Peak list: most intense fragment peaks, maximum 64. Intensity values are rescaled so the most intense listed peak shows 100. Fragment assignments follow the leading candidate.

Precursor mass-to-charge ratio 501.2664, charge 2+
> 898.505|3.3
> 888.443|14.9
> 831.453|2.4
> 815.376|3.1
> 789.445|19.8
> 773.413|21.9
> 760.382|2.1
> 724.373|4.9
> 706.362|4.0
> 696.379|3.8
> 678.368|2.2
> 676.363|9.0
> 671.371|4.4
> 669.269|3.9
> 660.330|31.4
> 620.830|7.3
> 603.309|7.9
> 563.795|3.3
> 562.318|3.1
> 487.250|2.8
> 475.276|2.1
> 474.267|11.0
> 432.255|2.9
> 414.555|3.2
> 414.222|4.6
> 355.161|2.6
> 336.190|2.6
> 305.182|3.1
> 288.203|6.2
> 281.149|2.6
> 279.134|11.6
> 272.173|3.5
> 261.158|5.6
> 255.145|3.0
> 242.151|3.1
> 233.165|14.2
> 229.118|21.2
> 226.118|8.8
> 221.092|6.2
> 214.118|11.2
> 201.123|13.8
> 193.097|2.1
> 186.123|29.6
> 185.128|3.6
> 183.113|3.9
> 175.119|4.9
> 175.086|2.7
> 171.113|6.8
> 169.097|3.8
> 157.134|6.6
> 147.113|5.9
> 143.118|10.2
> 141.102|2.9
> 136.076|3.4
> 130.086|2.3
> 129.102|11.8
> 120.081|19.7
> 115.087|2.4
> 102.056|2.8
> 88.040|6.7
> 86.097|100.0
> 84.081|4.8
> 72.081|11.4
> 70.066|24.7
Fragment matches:
imm(L/I) 86.097
y6 660.330
imm(P) 70.066
y7 773.413
b2 229.118
y8 888.443
a2 201.123
y4 474.267
int(LG-CO) 143.118
y5 603.309
int(LG) 171.113
imm(D) 88.040
y1 175.119
y2 272.173
y2-NH3 255.145
imm(E) 102.056
Top candidate: IDLGETTPR
Assignment confidence: confident, 99%
Formula: C42H72N12O16; Precursor mass error: -0.7 ppm; Intensity explained: 50%; Bond coverage: 7 of 8; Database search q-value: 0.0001; Taxon: Nezara viridula; Neutral mass: 1000.518 Da

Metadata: Sample: Nezara viridula. Recorded for this sample: material: salivary glands; sex and stage: mature female; extract: soluble protein extract, trypsin digest. The digest was prepared with trypsin. The experiment used Q Exactive Plus as its mass spectrometer.